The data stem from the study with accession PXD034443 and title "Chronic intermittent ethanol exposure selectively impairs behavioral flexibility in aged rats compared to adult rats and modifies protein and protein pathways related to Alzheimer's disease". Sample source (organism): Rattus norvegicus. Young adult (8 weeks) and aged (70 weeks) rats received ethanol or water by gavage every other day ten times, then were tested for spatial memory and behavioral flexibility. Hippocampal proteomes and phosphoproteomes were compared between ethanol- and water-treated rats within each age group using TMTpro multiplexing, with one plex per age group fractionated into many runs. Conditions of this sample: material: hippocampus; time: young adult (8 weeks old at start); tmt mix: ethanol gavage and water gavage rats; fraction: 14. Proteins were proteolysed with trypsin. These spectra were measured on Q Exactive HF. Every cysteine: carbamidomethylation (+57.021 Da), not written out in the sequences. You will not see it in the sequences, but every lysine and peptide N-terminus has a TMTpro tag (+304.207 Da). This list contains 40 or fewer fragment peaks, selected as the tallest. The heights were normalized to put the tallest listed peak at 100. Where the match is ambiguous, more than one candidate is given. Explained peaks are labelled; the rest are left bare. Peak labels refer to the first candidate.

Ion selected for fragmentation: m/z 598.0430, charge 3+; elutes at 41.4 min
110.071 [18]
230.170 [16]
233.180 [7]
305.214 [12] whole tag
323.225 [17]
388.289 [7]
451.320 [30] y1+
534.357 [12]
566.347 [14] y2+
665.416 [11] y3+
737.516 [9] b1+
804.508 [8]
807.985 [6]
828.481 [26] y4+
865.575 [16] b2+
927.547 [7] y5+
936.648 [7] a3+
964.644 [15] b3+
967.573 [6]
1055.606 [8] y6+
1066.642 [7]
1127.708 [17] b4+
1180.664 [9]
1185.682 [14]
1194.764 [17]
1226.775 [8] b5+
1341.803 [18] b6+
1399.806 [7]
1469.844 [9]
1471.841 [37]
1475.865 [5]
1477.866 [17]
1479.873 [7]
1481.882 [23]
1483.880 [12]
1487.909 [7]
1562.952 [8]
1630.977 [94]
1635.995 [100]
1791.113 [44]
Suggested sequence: KQVYVDK (99%)
Modified residues: only the fixed ones
Intensity explained: 28%
Bonds covered: 6 of 6
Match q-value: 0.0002
Observed mass: 1791.107 Da